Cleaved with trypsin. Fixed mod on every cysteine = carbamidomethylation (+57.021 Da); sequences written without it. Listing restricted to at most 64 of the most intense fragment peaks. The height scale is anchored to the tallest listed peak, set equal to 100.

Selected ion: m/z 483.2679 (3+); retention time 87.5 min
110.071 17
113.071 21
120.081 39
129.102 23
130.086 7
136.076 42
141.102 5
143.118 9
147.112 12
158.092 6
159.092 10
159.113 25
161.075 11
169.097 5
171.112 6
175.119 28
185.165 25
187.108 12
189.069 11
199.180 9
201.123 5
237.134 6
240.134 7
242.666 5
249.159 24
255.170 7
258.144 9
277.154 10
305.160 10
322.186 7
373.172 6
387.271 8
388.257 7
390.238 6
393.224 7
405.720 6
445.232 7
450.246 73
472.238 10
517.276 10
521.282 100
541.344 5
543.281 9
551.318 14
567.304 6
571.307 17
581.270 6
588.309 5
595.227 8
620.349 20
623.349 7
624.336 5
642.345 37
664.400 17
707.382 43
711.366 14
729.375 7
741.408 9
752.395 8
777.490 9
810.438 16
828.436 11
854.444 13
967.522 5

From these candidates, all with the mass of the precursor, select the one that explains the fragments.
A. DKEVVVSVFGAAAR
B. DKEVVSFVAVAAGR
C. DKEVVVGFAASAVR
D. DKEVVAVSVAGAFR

(D)

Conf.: firm
Annotated peaks: y1 175.119, y2 322.186, y3 393.224, y4 450.246, y5 521.282, y6 620.349, y7 707.382, b3 373.172, b4 472.238, b5 571.307, b6 642.345, b7 741.408, b8 828.436, y1-17 158.092, y2-17 305.160, b5-18(2+) 277.154, b6-18 624.336, b8-18 810.438, b8-18(2+) 405.720, internal VA-28 143.118, internal VS-28 159.113, internal VS-18 169.097, internal VA 171.112, internal VS 187.108, internal KE-18 240.134, internal KE 258.144, immonium F 120.081